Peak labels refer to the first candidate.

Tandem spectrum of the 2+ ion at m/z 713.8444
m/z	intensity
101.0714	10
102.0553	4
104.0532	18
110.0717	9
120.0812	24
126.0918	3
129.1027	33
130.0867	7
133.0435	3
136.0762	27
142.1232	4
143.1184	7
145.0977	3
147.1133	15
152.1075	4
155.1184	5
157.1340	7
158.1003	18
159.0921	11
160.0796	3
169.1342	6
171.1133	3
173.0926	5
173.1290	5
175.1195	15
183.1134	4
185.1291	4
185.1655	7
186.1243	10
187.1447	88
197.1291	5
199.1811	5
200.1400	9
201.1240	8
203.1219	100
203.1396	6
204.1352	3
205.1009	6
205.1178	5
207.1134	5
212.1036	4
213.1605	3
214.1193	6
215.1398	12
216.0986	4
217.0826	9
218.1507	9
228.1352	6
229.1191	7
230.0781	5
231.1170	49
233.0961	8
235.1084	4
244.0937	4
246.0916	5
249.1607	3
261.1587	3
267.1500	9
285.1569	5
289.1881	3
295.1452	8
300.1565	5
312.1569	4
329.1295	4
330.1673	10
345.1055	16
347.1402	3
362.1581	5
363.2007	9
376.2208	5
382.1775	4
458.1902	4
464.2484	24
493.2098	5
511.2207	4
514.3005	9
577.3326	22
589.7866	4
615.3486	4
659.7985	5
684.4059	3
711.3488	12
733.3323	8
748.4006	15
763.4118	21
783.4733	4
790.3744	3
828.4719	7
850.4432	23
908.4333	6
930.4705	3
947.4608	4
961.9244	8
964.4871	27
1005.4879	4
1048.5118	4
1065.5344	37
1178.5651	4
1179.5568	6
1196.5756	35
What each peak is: y1+ 175.12 | y3+ 363.20 | y4+ 464.25 | y5+ 577.33 | y6+ 763.41 | y7+ 850.44 | y8+ 964.49 | y9+ 1065.53 | y10+ 1196.58 | b2+ 231.12 | b3+ 362.16 | y8-NH3+ 947.46 | y9-NH3+ 1048.51 | y10-H2O+ 1178.57 | y10-NH3+ 1179.56 | y10-H2O++ 589.79 | a2+ 203.12 | int MTN-H2O 329.13 | int MTN 347.14 | immonium M 104.05 | immonium W 159.09
Shortlist:
#1 MVMTNSWLTSTR 99%
PTMs: none | Explained intensity: 40% | Bond coverage: 9 of 11 | Order taken from the database: M1-V2, S10-T11

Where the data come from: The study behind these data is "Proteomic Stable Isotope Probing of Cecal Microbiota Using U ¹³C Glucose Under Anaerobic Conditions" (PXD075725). Proteins extracted from anaerobic cultures, FASP trypsin digestion (30 kDa filters), desalted; 1 µg peptides on XSelect CSH C18 nanoLC, 90 min gradient, Orbitrap Fusion DDA, HCD MS2 at 30,000 resolution, 5 m/z isolation window. Recorded for this sample: organism: mouse cecal microbiota; treatment: 100% U-13C glucose labelling; medium: deoxygenated M9 medium with 0.3 g/L sodium thioglycolate; setting: anaerobic incubation. The protease used was trypsin. The fragmentation method was HCD, and the measurements were made on Orbitrap Fusion Lumos.